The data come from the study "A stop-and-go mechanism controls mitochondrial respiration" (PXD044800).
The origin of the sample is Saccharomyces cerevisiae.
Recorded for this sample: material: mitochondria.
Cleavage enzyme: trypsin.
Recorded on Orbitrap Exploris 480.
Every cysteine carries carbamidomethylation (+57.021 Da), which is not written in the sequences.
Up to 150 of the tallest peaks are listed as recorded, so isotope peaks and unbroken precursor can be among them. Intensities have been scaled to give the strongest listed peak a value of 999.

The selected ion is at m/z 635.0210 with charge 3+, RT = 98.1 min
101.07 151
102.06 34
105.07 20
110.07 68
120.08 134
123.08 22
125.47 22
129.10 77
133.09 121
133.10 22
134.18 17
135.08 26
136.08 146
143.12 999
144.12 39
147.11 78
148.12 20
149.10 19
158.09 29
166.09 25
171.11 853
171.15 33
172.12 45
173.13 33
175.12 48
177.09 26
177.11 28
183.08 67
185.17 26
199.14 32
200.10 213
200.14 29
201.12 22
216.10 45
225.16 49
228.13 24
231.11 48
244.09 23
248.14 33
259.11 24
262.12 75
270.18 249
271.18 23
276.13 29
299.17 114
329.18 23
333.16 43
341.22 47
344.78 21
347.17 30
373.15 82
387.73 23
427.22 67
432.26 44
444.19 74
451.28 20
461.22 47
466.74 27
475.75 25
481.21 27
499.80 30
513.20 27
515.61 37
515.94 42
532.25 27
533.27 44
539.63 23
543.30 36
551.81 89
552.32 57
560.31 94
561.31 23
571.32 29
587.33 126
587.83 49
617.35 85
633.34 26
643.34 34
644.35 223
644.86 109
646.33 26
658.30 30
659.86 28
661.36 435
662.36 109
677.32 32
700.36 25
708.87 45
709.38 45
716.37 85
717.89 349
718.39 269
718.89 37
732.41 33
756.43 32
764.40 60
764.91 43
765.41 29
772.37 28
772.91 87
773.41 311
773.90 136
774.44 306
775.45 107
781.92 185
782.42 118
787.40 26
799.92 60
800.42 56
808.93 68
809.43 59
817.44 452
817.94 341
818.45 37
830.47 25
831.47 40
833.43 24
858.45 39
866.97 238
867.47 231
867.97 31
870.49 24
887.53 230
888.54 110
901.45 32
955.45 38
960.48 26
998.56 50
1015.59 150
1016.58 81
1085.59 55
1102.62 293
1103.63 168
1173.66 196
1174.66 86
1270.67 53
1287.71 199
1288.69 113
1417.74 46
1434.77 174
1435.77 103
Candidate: AVVAQFNASQLITQREK
Reliability: 99%
Next best: none close
Chemical formula: C83H139N25O26; Mass error: +4.7 ppm; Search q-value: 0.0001; Protein: Prohibitin-2 (PHB2, P50085); Taxon: Saccharomyces cerevisiae; Precursor neutral mass: 1902.041 Da
Annotation: imm(Q) 101.07 | imm(E) 102.06 | imm(F) 120.08 | y1-H2O 129.10 | a2 143.12 | a2 iso1 144.12 | y1 147.11 | y1 iso1 148.12 | b2 171.11 | int(VV-CO) 171.15 | b2 iso1 172.12 | int(VV) 199.14 | int(AQ) 200.10 | int(SQ) 216.10 | int(QF-CO) 248.14 | int(FN) 262.12 | b3 270.18 | b3 iso1 271.18 | int(QF) 276.13 | int(VAQ) 299.17 | int(SQL) 329.18 | int(FNA) 333.16 | b4 341.22 | int(AQF) 347.17 | y6^2+ 387.73 | y3 432.26 | y4-NH3 543.30 | y9^2+ 551.81 | y9^2+ iso1 552.32 | y4 560.31 | y4 iso1 561.31 | y10^2+ 587.33 | y11^2+ 644.35 | y11^2+ iso1 644.86 | y5 661.36 | y5 iso1 662.36 | y12-NH3^2+ 709.38 | y12^2+ 717.89 | y12^2+ iso1 718.39 | y12^2+ iso2 718.89 | y13-H2O^2+ 772.91 | y13-NH3^2+ 773.41 | y13-NH3^2+ iso1 773.90 | y6 774.44 | y6 iso1 775.45 | y13^2+ 781.92 | y13^2+ iso1 782.42 | y14-NH3^2+ 808.93 | y14-NH3^2+ iso1 809.43 | y14^2+ 817.44 | y14^2+ iso1 817.94 | y15-NH3^2+ 858.45 | y15^2+ 866.97 | y15^2+ iso1 867.47 | y15^2+ iso2 867.97 | y7 887.53 | y7 iso1 888.54 | y8-NH3 998.56 | y8 1015.59 | y9-NH3 1085.59 | y9 1102.62 | y9 iso1 1103.63 | y10 1173.66 | y10 iso1 1174.66 | y11-NH3 1270.67 | y11 1287.71 | y12-NH3 1417.74 | y12 1434.77 | y12 iso1 1435.77